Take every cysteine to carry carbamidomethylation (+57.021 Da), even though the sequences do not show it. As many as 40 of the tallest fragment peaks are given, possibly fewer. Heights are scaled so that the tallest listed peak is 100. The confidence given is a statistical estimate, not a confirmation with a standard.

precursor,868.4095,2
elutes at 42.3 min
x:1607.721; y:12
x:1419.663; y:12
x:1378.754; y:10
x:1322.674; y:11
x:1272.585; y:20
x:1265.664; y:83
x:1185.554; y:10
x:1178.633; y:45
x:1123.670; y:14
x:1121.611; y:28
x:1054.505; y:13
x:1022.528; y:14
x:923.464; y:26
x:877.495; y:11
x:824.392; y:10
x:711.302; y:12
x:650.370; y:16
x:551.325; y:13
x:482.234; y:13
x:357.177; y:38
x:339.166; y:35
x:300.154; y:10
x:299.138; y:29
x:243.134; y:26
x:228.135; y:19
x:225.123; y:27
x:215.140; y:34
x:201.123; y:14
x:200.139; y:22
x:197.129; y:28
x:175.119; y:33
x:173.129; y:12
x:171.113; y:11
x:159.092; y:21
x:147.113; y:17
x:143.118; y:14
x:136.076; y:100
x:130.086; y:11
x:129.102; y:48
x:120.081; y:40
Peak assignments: 120.081 is imm(F), 136.076 is imm(Y), 175.119 is y1+, 923.464 is y7+, 1054.505 is y8+, 1185.554 is y9+, 1272.585 is y10+, 1419.663 is y11+, 1607.721 is y13+
Proposed peptide: KGMFSMMNYFNPLR (confidence 99%)
Modifications: none; Theoretical neutral mass: 1734.8044 Da; Mass error: +0.0 ppm; Bonds covered: 7 of 13; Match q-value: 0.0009; Precursor neutral mass: 1734.804 Da; Order taken from the database: G2-M3, N8-L13

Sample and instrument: The digesting enzyme was trypsin. Data were collected with HCD fragmentation on Q Exactive HF.